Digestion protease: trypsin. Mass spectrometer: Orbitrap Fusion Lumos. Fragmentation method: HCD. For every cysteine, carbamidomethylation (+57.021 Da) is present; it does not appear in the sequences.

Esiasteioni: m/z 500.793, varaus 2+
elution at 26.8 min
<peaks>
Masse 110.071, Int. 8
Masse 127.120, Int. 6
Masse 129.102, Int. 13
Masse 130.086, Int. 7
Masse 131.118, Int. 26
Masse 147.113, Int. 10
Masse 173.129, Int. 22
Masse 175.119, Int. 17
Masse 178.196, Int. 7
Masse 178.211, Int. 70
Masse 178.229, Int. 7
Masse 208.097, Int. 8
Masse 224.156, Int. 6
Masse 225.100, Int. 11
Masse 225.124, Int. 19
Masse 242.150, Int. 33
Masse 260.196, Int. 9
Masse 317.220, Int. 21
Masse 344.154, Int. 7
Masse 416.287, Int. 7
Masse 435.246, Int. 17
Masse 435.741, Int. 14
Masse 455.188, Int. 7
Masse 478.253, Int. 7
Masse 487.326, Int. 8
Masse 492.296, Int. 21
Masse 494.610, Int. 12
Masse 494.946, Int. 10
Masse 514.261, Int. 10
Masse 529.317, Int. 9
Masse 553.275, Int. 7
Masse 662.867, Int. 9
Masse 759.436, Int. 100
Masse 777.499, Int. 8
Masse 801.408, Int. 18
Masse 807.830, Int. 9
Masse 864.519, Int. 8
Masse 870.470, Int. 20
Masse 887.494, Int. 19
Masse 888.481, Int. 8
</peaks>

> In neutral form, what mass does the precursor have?
First m/z − 1.00728, then × 2: 999.571 Da.

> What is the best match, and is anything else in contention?
1. IQGSQAVAVK (confidence 0.99)

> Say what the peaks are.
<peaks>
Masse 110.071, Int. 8 [unknown]
Masse 127.120, Int. 6 [unknown]
Masse 129.102, Int. 13 [y(1)-H2O]
Masse 130.086, Int. 7 [y(1)-NH3]
Masse 131.118, Int. 26 [unknown]
Masse 147.113, Int. 10 [y(1)]
Masse 173.129, Int. 22 [unknown]
Masse 175.119, Int. 17 [unknown]
Masse 178.196, Int. 7 [unknown]
Masse 178.211, Int. 70 [unknown]
Masse 178.229, Int. 7 [unknown]
Masse 208.097, Int. 8 [unknown]
Masse 224.156, Int. 6 [unknown]
Masse 225.100, Int. 11 [unknown]
Masse 225.124, Int. 19 [b(2)-NH3]
Masse 242.150, Int. 33 [b(2)]
Masse 260.196, Int. 9 [unknown]
Masse 317.220, Int. 21 [y(3)]
Masse 344.154, Int. 7 [unknown]
Masse 416.287, Int. 7 [y(4)]
Masse 435.246, Int. 17 [y(9)-H2O++]
Masse 435.741, Int. 14 [y(9)-NH3++]
Masse 455.188, Int. 7 [unknown]
Masse 478.253, Int. 7 [unknown]
Masse 487.326, Int. 8 [y(5)]
Masse 492.296, Int. 21 [unknown]
Masse 494.610, Int. 12 [unknown]
Masse 494.946, Int. 10 [unknown]
Masse 514.261, Int. 10 [b(5)]
Masse 529.317, Int. 9 [unknown]
Masse 553.275, Int. 7 [unknown]
Masse 662.867, Int. 9 [unknown]
Masse 759.436, Int. 100 [y(8)]
Masse 777.499, Int. 8 [unknown]
Masse 801.408, Int. 18 [unknown]
Masse 807.830, Int. 9 [unknown]
Masse 864.519, Int. 8 [unknown]
Masse 870.470, Int. 20 [y(9)-NH3]
Masse 887.494, Int. 19 [y(9)]
Masse 888.481, Int. 8 [unknown]
</peaks>

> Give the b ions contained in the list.
b2 and b5.

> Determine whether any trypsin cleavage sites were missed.
No, none.

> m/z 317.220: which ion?
It is y(3) at m/z 317.220: the last 3 residues (AVK), charge 1+.